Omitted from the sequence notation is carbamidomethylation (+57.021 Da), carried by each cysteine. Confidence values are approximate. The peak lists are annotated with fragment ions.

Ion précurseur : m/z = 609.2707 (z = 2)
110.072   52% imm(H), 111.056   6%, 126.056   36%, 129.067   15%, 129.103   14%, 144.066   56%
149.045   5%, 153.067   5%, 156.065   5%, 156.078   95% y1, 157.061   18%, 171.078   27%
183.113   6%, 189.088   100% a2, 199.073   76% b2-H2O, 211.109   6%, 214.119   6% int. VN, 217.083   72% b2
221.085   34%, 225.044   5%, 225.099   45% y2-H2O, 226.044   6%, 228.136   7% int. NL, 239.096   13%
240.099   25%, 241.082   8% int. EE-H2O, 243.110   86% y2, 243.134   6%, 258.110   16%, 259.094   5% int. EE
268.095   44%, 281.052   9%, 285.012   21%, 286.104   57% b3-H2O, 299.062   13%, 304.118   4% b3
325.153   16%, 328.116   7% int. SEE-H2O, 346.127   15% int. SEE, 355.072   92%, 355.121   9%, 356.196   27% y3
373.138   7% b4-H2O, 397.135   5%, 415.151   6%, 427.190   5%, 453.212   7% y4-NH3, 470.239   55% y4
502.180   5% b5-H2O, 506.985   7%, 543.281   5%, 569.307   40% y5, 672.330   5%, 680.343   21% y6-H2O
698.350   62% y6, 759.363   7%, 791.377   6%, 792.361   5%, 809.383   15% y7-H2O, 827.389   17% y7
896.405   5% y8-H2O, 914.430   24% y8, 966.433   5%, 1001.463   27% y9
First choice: DTSSEEVNLSH
ID confidence: high, 99%
Other possibilities: n/a
Modified residues: none | Mass error: +5.0 ppm | Cleavages seen: 9 of 10 | Source protein: Spartin (SPART, Q8N0X7) | Neutral mass: 1216.527 Da | Order not shown by the fragments: D1-T2

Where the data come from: Sample from Homo sapiens. Peptide fragmentation: HCD.